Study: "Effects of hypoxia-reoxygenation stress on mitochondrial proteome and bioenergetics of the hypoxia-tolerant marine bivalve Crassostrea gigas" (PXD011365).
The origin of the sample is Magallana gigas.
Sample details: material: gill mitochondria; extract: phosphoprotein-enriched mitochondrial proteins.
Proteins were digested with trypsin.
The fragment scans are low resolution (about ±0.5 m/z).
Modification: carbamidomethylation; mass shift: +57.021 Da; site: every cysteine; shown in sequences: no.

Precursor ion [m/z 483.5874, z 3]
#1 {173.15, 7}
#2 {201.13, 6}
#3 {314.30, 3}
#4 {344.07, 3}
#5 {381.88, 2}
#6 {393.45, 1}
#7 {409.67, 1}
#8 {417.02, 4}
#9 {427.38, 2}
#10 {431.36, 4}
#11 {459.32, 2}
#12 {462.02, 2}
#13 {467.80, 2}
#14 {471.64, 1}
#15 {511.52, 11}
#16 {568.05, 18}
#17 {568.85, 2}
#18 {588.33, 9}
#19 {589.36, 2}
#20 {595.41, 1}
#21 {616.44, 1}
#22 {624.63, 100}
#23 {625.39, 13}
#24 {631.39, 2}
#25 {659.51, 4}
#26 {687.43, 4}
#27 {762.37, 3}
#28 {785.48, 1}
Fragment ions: 201.13 y2-NH3, 314.30 y3-NH3, 431.36 b7++, 459.32 y4, 588.33 y5, 589.36 y5 13C, 659.51 y11++, 687.43 y6, 762.37 b6
Best hit: MKLEEMVEQLAK - near certain, 99%
PTMs: none; Chemical formula: C62H109N15O20S2; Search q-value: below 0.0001; Order not fixed by the main ion series: K2-M6, Q9-K12